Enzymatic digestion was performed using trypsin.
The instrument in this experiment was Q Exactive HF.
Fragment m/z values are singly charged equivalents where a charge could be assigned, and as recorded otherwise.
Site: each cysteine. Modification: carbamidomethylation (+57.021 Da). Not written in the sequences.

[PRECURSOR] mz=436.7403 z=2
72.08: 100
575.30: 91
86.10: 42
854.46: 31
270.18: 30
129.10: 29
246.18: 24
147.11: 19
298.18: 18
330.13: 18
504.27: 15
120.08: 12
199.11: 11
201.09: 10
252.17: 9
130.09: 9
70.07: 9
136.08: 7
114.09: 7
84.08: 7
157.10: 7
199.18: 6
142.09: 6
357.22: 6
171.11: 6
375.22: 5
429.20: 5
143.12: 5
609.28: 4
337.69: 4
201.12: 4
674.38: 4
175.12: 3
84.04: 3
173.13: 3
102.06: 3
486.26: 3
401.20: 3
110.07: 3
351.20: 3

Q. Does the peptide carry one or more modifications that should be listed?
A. Yes, the peptide is modified: formylation on the N-terminus.

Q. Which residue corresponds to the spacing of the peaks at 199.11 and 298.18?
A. The difference is 99.07, which corresponds to valine (V), residue mass 99.07.

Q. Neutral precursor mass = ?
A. It comes to 871.466 Da, via (m/z − 1.00728) × 2.

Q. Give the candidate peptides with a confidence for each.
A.
  (+27.99)-LGVAEEVK, fairly high

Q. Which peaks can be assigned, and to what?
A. immonium V 72.08, immonium E-H2O 84.04, immonium K-NH3 84.08, immonium L/I 86.10, immonium E 102.06, a1 114.09, y1-H2O 129.10, y1-NH3 130.09, b1 142.09, y1 147.11, GV internal 157.10, a2 171.11, b2 199.11, AE internal 201.09, y2 246.18, a3 270.18, b3 298.18, AEE internal 330.13, y6++ 337.69, b4-H2O 351.20, y3-H2O 357.22, y3 375.22, VAEE internal 429.20, y4-H2O 486.26, y4 504.27, y5 575.30, b6-H2O 609.28, y6 674.38

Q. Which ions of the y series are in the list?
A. y1, y2, y3, y4, y5 and y6.

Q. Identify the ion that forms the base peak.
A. m/z 72.08 corresponds to immonium V, i.e. the immonium ion of valine.